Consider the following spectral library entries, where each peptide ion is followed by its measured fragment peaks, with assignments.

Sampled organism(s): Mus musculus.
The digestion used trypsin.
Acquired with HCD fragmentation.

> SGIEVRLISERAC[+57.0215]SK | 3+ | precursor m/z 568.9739
* 102.055(9) "imm E"
* 115.087(42)
* 117.066(16) "a2"
* 120.081(100)
* 124.197(9)
* 129.102(48) "y1-H2O"
* 130.086(16) "y1-NH3"
* 132.260(8)
* 133.043(20) "imm C(cam)"
* 134.984(8)
* 134.992(20)
* 136.076(18)
* 143.118(18)
* 145.061(12) "b2"
* 147.113(11) "y1"
* 155.080(10)
* 212.103(10)
* 253.166(9)
* 258.144(9) "b3"
* 258.976(10)
* 272.306(10)
* 276.479(9)
* 354.678(9)
* 397.128(10)
* 424.765(9)
* 456.710(10)
* 467.598(9)
* 469.782(9)
* 520.957(10) "y13 3+"
* 539.961(12) "y14 3+"
* 540.296(13) "y14 3+ iso1"
* 564.293(19)
* 595.819(15)
* 650.859(11) "y11-H2O 2+"
* 659.864(47) "y11 2+"
* 660.337(15)
* 663.362(18)
* 715.876(33) "y12-NH3 2+"
* 724.389(76) "y12 2+"
* 736.386(11) "b13 2+"
* 745.397(12)
* 765.902(13)
* 777.448(11)
* 780.930(35) "y13 2+"
* 800.926(15) "y14-NH3 2+"
* 809.445(18) "y14 2+"
* 832.419(10)
* 837.387(33) "y7"
* 1677.241(11)
* 1743.112(12)
Confidence: very high, 99%